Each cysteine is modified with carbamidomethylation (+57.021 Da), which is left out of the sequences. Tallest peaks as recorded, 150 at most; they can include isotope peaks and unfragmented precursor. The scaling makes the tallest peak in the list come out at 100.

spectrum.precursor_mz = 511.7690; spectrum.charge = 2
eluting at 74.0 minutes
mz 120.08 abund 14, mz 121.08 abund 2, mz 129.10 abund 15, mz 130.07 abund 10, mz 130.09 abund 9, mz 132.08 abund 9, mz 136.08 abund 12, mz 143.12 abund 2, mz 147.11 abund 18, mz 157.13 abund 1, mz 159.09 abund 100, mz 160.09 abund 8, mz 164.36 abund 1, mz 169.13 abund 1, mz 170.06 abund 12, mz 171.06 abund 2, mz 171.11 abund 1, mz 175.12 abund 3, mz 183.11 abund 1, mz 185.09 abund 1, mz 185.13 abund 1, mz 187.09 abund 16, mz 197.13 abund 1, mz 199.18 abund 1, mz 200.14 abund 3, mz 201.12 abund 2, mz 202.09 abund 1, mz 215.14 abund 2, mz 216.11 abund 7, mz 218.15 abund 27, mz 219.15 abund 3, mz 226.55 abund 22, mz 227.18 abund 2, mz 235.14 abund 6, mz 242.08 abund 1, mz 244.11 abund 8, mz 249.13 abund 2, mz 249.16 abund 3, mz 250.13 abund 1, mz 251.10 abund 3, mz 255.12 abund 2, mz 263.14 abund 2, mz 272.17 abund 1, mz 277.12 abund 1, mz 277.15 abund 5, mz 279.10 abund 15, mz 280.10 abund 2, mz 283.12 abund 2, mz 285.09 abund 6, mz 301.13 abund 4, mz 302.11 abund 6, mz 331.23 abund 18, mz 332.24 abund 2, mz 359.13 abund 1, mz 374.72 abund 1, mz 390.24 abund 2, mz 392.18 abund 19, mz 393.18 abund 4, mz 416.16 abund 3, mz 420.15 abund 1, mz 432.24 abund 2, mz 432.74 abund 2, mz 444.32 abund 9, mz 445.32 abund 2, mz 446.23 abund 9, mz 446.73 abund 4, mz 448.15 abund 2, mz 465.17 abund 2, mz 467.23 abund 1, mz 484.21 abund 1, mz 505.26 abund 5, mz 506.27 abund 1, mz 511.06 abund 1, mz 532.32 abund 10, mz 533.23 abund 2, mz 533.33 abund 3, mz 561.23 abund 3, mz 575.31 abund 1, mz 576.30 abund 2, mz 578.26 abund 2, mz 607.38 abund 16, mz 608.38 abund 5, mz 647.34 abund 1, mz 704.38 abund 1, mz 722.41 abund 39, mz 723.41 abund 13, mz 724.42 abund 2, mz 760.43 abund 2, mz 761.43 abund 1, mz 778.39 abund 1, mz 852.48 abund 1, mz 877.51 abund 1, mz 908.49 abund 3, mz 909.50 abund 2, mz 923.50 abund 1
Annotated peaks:
y1 +K	147.11
y2 +A	218.15
y3 +L	331.23
y4 +L	444.32
y5 +Y	607.38
y6 +D	722.41
y7 +W	908.49
b3 +GGW	301.13
b4 +D	416.16
y1-H2O	129.10
y1-NH3	130.09
y2-H2O	200.14
y2-NH3	201.12
y7-NH3 2+	446.23
b3-H2O	283.12
LA-CO internal	157.13
LA internal	185.13
LL-CO internal	199.18
GW-CO internal	216.11
LL internal	227.18
GW internal	244.11
YL-CO internal	249.16
DY-CO internal	251.10
YL internal	277.15
DY internal	279.10
WD internal	302.11
GWD internal	359.13
YLL internal	390.24
DYL internal	392.18
WDY internal	465.17
DYLL internal	505.26
WDYL internal	578.26
immonium Y	136.08
immonium W	159.09
immonium W M+1	160.09
y2 M+1	219.15
DY internal M+1	280.10
y3 M+1	332.24
DYL internal M+1	393.18
y4 M+1	445.32
y7-NH3 2+ M+1	446.73
DYLL internal M+1	506.27
y6 M+1	723.41
y6 M+2	724.42
Assignment: GGWDYLLAK
Confidence in the match: firm, 99%
Alternatives: n/a
PTMs: none
Formula: C49H71N11O13
Theoretical neutral mass: 1021.5233 Da
Precursor mass error: +0.2 ppm
Explained intensity: 71%
Cleavages seen: 7 of 8
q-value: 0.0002
Protein's organism: Fervidobacterium pennivorans
Stretches of unproven order: none

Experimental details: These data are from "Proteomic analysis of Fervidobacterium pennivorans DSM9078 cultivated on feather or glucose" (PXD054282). The sample was obtained from Fervidobacterium pennivorans DSM 9078. Recorded for this sample: strain: DSM 9078; genome: CP003260. For digestion, trypsin was used. MS/MS acquired on Orbitrap Exploris 480.